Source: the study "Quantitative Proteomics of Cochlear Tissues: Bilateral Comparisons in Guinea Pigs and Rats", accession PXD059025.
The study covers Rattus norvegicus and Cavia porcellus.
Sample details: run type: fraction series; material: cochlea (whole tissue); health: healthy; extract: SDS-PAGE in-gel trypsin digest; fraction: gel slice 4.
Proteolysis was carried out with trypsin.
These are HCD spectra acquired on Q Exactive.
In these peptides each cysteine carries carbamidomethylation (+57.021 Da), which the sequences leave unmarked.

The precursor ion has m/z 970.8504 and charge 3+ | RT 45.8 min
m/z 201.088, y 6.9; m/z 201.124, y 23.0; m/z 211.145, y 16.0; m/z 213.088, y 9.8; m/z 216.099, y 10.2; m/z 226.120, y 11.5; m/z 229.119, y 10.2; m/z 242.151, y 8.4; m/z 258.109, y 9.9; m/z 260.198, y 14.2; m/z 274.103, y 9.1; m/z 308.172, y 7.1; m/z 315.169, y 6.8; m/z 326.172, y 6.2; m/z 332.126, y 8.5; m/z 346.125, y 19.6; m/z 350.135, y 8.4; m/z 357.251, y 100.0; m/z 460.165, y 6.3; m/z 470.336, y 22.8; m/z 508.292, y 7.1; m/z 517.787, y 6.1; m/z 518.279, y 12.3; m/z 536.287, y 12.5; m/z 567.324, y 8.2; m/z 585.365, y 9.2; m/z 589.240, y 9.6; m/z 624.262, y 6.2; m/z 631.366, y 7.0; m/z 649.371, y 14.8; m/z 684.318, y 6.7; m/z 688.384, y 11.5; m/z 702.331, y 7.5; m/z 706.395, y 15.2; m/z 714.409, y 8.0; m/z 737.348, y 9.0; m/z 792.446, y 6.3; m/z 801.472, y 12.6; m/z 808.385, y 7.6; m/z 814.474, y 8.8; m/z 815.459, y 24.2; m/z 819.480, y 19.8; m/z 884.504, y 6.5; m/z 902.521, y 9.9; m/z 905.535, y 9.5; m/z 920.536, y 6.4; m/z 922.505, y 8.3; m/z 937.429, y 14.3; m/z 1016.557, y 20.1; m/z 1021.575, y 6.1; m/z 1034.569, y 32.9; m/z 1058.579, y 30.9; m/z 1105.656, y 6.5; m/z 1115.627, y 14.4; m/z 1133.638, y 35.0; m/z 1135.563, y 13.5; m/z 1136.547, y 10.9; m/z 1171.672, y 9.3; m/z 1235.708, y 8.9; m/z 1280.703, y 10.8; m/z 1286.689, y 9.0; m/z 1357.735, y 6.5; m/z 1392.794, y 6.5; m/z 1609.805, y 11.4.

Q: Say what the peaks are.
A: 201.12 is a2+, 211.15 is internal IP, 216.10 is internal TN, 229.12 is b2+, 258.11 is internal DAA, 260.20 is y2+, 274.10 is internal SDA, 308.17 is internal LGH, 315.17 is internal TNV, 326.17 is internal DIP, 332.13 is internal FSD-H2O, 346.13 is internal TED, 350.14 is internal FSD, 357.25 is y3+, 470.34 is y4+, 508.29 is a5+, 517.79 is b10++, 518.28 is b5-H2O+, 536.29 is b5+, 567.32 is b11++, 585.37 is y5+, 631.37 is b6-H2O+, 649.37 is b6+, 688.38 is b7-H2O+, 706.40 is b7+, 714.41 is y6+, 801.47 is b8-H2O+, 815.46 is y7+, 819.48 is b8+, 902.52 is b9-H2O+, 920.54 is b9+, 1016.56 is b10-H2O+, 1034.57 is b10+, 1058.58 is y10+, 1115.63 is b11-H2O+, 1133.64 is b11+, 1171.67 is y11+, 1280.70 is b12+, 1286.69 is y12+, 1357.74 is y13+

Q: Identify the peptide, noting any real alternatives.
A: {"EVLGHLGITNVFSDAADLSGVTEDIPLK": "confident"}

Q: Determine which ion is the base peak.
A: m/z 357.251: y3+, the last 3 residues (PLK), charge 1+.